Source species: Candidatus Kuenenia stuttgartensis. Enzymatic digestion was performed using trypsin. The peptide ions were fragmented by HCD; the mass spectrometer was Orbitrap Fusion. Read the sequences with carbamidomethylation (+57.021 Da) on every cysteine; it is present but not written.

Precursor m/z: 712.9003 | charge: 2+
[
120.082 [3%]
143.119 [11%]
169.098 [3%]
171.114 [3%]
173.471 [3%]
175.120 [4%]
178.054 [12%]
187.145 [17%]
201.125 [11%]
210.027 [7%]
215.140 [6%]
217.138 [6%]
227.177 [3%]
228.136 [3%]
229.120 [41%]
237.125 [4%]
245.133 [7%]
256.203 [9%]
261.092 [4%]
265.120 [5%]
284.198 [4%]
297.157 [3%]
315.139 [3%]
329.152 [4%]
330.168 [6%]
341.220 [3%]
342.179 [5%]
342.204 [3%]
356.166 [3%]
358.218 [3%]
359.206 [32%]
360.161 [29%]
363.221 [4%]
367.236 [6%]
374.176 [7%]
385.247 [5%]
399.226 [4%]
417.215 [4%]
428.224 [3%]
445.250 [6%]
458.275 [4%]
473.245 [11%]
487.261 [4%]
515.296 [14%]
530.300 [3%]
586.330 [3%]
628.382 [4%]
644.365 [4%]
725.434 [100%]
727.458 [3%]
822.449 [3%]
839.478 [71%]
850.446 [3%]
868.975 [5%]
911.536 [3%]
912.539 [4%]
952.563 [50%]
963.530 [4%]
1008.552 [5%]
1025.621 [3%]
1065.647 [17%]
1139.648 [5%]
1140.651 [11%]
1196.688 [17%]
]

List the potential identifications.
VEMLLNPLGVPSR (near certain)

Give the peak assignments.
mz,ion
175.120,y1
359.206,y3
458.275,y4
515.296,y5
628.382,y6
725.434,y7
363.221,y7++
839.478,y8
952.563,y9
1065.647,y10
1196.688,y11
229.120,b2
360.161,b3
473.245,b4
586.330,b5
342.179,y3-NH3
822.449,y8-NH3
201.125,a2
445.250,a4
143.119,internal LG-CO
171.114,internal LG
217.138,internal ML-CO
227.177,internal LL
228.136,internal LN
245.133,internal ML
261.092,internal EM
341.220,internal LLN
356.166,internal EML-H2O
358.218,internal MLL
367.236,internal PLGV
374.176,internal EML
487.261,internal EMLL

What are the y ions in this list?
y1, y3, y4, y5, y6, y7, y8, y9, y10 and y11.

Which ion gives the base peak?
m/z 725.434 is due to y7, that is, the last 7 residues (PLGVPSR), charge 1+.

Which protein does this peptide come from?
DNA-directed RNA polymerase subunit beta (rpoB, Q1Q128, Kuenenia stuttgartiensis), residues 1029 to 1041.

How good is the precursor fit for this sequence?
Against the calculated m/z of 712.9001, the error is +0.2 ppm.